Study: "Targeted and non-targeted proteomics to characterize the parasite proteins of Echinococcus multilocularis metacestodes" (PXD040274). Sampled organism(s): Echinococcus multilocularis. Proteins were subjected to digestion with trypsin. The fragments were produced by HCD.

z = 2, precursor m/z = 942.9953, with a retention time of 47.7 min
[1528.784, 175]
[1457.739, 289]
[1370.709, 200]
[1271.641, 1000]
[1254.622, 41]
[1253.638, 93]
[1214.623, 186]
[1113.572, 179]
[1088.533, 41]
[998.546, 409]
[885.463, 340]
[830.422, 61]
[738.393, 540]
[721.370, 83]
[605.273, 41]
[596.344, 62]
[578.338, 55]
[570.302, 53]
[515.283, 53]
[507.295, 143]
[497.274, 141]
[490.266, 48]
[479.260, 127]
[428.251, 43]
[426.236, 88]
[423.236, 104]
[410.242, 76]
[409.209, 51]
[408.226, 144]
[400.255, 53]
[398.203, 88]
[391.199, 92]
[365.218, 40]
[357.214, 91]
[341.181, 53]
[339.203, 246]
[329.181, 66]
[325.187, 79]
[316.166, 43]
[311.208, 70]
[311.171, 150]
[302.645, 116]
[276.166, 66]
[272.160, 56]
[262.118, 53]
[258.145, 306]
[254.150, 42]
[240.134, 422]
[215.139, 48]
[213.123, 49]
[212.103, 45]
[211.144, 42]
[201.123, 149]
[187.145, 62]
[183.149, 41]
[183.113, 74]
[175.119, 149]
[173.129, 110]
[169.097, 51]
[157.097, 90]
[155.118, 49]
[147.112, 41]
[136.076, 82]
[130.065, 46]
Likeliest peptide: GVTVASVGTDIFPAFFTR
How sure: very strong, 99%
Also possible: none
Formula: C88H133N21O25
Calculated monoisotopic mass: 1883.9781 Da
Error: -1.1 ppm
Backbone bonds with an ion: 15 of 17
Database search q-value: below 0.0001
Source protein: Pseudouridine metabolizing bifunctional protein (EmuJ_001035600, A0A068YDK4)
Location: 213-230
Precursor neutral mass: 1883.976 Da
Residues the ladder does not order: G1-V2, P13-A14
Peak assignments:
[1528.784, 175] [y14]
[1457.739, 289] [y13]
[1370.709, 200] [y12]
[1271.641, 1000] [y11]
[1254.622, 41] [y11-17]
[1253.638, 93] [y11-18]
[1214.623, 186] [y10]
[1113.572, 179] [y9]
[1088.533, 41] [unassigned]
[998.546, 409] [y8]
[885.463, 340] [y7]
[830.422, 61] [unassigned]
[738.393, 540] [y6]
[721.370, 83] [y6-17]
[605.273, 41] [unassigned]
[596.344, 62] [b7-18]
[578.338, 55] [unassigned]
[570.302, 53] [y4]
[515.283, 53] [b6]
[507.295, 143] [unassigned]
[497.274, 141] [b6-18]
[490.266, 48] [unassigned]
[479.260, 127] [unassigned]
[428.251, 43] [b5]
[426.236, 88] [unassigned]
[423.236, 104] [y3]
[410.242, 76] [b5-18]
[409.209, 51] [unassigned]
[408.226, 144] [unassigned]
[400.255, 53] [a5]
[398.203, 88] [unassigned]
[391.199, 92] [unassigned]
[365.218, 40] [unassigned]
[357.214, 91] [b4]
[341.181, 53] [unassigned]
[339.203, 246] [b4-18]
[329.181, 66] [unassigned]
[325.187, 79] [unassigned]
[316.166, 43] [int. FPA]
[311.208, 70] [unassigned]
[311.171, 150] [unassigned]
[302.645, 116] [unassigned]
[276.166, 66] [y2]
[272.160, 56] [int. TVA]
[262.118, 53] [unassigned]
[258.145, 306] [b3]
[254.150, 42] [int. TVA-18]
[240.134, 422] [b3-18]
[215.139, 48] [unassigned]
[213.123, 49] [unassigned]
[212.103, 45] [unassigned]
[211.144, 42] [unassigned]
[201.123, 149] [int. VT]
[187.145, 62] [unassigned]
[183.149, 41] [unassigned]
[183.113, 74] [int. VT-18]
[175.119, 149] [y1]
[173.129, 110] [int. VT-28]
[169.097, 51] [int. PA]
[157.097, 90] [b2]
[155.118, 49] [unassigned]
[147.112, 41] [unassigned]
[136.076, 82] [unassigned]
[130.065, 46] [unassigned]